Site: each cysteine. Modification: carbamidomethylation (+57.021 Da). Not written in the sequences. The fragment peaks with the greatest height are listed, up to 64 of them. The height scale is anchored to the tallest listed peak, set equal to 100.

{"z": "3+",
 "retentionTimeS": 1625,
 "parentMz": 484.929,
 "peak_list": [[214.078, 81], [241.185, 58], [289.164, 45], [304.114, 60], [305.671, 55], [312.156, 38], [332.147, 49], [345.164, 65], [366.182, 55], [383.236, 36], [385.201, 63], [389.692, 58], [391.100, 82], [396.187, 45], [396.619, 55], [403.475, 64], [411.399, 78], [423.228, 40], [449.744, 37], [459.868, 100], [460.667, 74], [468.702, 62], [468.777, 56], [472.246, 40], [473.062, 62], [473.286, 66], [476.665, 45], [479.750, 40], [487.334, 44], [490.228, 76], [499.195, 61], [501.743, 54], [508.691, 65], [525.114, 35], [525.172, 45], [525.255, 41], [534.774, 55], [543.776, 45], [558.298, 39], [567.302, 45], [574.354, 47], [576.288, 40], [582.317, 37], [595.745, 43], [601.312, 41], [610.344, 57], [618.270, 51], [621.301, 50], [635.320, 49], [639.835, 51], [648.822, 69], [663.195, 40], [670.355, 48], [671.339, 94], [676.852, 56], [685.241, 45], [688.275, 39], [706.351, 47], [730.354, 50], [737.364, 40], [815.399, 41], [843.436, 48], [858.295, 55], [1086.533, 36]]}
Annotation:
289.164,y2
473.286,y4
610.344,y5
305.671,y5^2+
479.750,y8^2+
1086.533,y9
543.776,y9^2+
670.355,y12^2+
843.436,b8
639.835,b12^2+
First choice: IAS(-h2o)IQNAYHLANR (0.35)
Neutral mass: 1451.765 Da

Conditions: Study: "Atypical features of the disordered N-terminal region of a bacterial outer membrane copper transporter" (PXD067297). The sample analysed here came from Caulobacter vibrioides NA1000. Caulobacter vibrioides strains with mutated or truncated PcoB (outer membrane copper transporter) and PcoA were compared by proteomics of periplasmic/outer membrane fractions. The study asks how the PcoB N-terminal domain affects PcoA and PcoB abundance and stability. Recorded for this sample: strain: NA1000; medium: PYE. Peptides were generated by digestion with trypsin. Instrument | timsTOF Pro.